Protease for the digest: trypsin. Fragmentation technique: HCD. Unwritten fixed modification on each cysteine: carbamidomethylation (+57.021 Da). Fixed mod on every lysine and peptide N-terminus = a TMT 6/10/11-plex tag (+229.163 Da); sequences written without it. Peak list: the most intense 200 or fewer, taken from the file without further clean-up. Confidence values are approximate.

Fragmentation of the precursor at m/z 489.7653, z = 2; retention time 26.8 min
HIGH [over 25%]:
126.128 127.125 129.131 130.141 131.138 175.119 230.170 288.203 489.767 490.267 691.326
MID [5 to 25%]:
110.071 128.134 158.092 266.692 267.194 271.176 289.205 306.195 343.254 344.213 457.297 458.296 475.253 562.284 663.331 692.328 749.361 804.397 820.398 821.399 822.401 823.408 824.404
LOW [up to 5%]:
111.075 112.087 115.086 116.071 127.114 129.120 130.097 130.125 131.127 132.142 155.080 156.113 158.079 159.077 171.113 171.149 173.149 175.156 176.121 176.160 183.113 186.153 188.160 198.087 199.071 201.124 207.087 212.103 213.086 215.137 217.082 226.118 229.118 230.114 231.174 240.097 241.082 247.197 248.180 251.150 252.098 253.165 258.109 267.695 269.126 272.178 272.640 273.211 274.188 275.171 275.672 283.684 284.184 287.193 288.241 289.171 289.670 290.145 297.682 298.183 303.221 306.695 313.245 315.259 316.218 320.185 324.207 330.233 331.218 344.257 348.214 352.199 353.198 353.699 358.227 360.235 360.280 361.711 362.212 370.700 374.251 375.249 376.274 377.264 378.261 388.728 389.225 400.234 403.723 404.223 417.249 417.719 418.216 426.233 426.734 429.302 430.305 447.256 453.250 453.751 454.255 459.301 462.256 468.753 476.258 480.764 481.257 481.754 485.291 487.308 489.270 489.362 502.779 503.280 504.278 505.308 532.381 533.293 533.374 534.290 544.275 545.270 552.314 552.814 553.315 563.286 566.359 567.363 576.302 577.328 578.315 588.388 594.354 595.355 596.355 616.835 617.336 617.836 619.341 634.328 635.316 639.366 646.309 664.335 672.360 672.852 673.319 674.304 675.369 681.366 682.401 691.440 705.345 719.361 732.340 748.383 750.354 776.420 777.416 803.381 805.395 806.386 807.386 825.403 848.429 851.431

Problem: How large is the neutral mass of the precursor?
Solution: By the relation M = (m/z − 1.00728) × 2, M is 977.516 Da.

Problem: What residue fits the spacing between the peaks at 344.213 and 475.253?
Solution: Spacing 131.040 -> methionine (M), residue mass 131.040.

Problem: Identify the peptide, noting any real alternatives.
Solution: GGMSLER (prob. 90%)

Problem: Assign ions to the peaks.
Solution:
112.087	Imm-R-NH3
126.128	reporter
127.125	reporter
128.134	reporter
129.131	reporter
130.141	reporter
131.138	reporter
132.142	reporter M+1
158.092	y1-NH3
175.119	y1
176.121	y1 M+1
230.170	intact tag
231.174	intact tag M+1
287.193	b1
316.218	a2
344.213	b2
417.249	y3
447.256	a3
475.253	b3
476.258	b3 M+1
480.764	precursor-H2O^2
489.767	precursor^2
490.267	precursor^2 M+1
504.278	y4
534.290	a4
544.275	b4-H2O
562.284	b4
563.286	b4 M+1
635.316	y5
675.369	b5

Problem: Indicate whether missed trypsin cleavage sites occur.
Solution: No, none.

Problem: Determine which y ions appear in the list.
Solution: y1, y3, y4 and y5.

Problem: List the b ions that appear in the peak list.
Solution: b1, b2, b3, b4 and b5.

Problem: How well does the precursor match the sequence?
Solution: Expected m/z 489.7656; deviation -0.7 ppm.